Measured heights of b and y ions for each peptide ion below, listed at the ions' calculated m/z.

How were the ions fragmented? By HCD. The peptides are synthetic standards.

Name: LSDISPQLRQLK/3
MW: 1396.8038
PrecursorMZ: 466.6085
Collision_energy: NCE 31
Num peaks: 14
147.113 15 y1
201.123 58 b2
260.197 4 y2
316.150 27 b3
441.780 78 y7 2+
485.296 81 y8 2+
541.838 42 y9 2+
544.357 6 y4
599.351 55 y10 2+
642.867 100 y11 2+
657.441 7 y5
785.499 13 y6
882.552 75 y7
969.584 46 y8

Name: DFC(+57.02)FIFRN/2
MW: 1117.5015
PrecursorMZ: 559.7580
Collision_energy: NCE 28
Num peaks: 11
133.061 5 y1
263.103 22 b2
289.162 17 y2
423.133 35 b3
428.710 10 y6 2+
436.230 60 y3
549.314 75 y4
570.202 4 b4
696.383 100 y5
856.413 83 y6
986.455 3 b7

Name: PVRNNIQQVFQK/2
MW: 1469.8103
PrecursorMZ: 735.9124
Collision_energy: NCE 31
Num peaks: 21
147.113 30 y1
197.128 3 b2
275.171 27 y2
353.230 12 b3
411.733 20 b7 2+
422.240 67 y3
475.762 100 b8 2+
521.308 19 y4
525.296 56 b9 2+
581.315 11 b5
598.830 5 b10 2+
649.367 15 y5
662.860 5 b11 2+
694.399 32 b6
777.425 11 y6
822.458 53 b7
950.517 57 b8
1049.585 81 b9
1118.595 4 y9
1196.653 65 b10
1324.712 24 b11

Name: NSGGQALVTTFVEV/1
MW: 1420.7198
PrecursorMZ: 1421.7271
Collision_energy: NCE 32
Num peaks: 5
202.082 30 b2
316.125 27 b4
515.221 100 b6
628.305 58 b7
727.373 30 b8